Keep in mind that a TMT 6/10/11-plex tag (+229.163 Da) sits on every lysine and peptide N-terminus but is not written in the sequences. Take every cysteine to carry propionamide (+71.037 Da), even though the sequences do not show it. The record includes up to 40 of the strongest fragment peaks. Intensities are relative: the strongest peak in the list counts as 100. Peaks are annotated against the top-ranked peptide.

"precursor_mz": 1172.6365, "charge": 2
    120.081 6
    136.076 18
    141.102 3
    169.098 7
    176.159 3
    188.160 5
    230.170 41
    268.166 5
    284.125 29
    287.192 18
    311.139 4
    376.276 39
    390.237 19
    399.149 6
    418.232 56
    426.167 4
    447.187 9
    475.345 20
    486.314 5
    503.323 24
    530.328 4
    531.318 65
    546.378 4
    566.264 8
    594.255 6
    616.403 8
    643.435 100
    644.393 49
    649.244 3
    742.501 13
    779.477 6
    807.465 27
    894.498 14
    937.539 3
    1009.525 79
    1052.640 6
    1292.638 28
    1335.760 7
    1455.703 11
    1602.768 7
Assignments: 376.276: y1, 475.345: y2, 546.378: y3, 643.435: y4, 742.501: y5, 1052.640: y7, 1335.760: y10, 287.192: b1, 418.232: b2, 531.318: b3, 807.465: b5, 894.498: b6, 1009.525: b7, 1292.638: b10, 1455.703: b11, 1602.768: b12, 390.237: a2, 503.323: a3, 141.102: internal-PA-CO, 169.098: internal-PA, 268.166: internal-VPA, 284.125: internal-DPA, 311.139: internal-YF, 399.149: internal-DPAD, 426.167: internal-DYF, 447.187: internal-PADY, 594.255: internal-PADYF, 120.081: immonium F, 136.076: immonium Y, 230.170: whole tag
Leading candidate: GMILYSDPADYFVPAVK
Estimated confidence: 99%
Other candidates: n/a
PTMs: only the fixed ones
Chemical formula: C105[13C]8H172N20[15N]2O29S
Calculated monoisotopic mass: 2343.2590 Da
Observed mass: 2343.258 Da
Residues whose order the peaks leave open: L4-Y5, P8-D10

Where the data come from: Organism(s): Mus musculus. Experimental condition: material: brain myelin; mixed conditions: wild type and FA2H knockout at 6, 13 and 17 months. Cleaved with trypsin. Tandem mass spectra were obtained on LTQ Orbitrap Velos. Charge deconvolution was applied to those fragments whose charge was readable.